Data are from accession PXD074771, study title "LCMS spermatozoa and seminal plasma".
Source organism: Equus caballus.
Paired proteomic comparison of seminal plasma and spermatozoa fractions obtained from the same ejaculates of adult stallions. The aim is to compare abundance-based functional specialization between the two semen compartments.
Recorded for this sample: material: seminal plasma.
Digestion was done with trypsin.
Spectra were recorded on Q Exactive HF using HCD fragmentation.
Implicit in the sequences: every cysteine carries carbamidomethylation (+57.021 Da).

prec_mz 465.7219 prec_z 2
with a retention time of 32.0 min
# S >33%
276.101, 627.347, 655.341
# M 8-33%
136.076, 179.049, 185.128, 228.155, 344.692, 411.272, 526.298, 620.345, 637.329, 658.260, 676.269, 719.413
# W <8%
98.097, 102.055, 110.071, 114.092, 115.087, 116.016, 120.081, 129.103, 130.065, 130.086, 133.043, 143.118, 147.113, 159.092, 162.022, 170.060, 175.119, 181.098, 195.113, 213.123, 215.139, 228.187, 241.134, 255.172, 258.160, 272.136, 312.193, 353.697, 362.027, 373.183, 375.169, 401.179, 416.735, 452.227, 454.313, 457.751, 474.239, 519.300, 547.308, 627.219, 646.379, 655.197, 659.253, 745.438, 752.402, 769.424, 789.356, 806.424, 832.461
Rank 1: [Formyl]-IIRDEPC
Match confidence: fairly high
Modifications: formylation on the N-terminus
Share of listed intensity explained: 60%
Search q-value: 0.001
Assignments:
b5 655.341
y2 276.101
a5 627.347
y1 179.049
b4 526.298
b5-H2O 637.329
y5 676.269
y5-H2O 658.260
b3 411.272
imm. C(cam) 133.043
int. RDE 401.179
a1 114.092
b2 255.172
int. RD 272.136
imm. E 102.055
y6 789.356